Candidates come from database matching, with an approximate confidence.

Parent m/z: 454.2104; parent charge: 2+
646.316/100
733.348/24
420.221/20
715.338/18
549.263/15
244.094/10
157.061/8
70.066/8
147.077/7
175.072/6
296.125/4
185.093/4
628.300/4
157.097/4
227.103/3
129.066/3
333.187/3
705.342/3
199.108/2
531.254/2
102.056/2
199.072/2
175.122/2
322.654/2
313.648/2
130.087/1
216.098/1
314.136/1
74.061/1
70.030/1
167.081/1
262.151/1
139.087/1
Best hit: SSSPESASR
Confidence: near certain
PTMs: none; Elemental formula: C34H58N12O17; Monoisotopic mass: 906.4043 Da; Error: +2.2 ppm; Bond coverage: 7 of 8; Protein match: Transcription cofactor vestigial-like protein 4 (VGLL4, Q14135); Stretches of unproven order: none
Fragment ions:
175.12 → y1
262.15 → y2
333.19 → y3
420.22 → y4
549.26 → y5
646.32 → y6
733.35 → y7
175.07 → b2
531.25 → y5-H2O
628.30 → y6-H2O
715.34 → y7-H2O
157.06 → b2-H2O
244.09 → b3-H2O
147.08 → a2
157.10 → internal-SP-CO
167.08 → internal-SP-H2O
185.09 → internal-SP
199.11 → internal-PE-CO
227.10 → internal-PE
296.13 → internal-SPE-H2O
314.14 → internal-SPE
70.07 → imm P
102.06 → imm E

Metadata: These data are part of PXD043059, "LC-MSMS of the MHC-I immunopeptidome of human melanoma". The sample was prepared from Homo sapiens. Sample conditions: extract: MHC class I immunoprecipitated peptides. Sample preparation did not include digestion with a protease. The experiment used orbitrap as its mass spectrometer.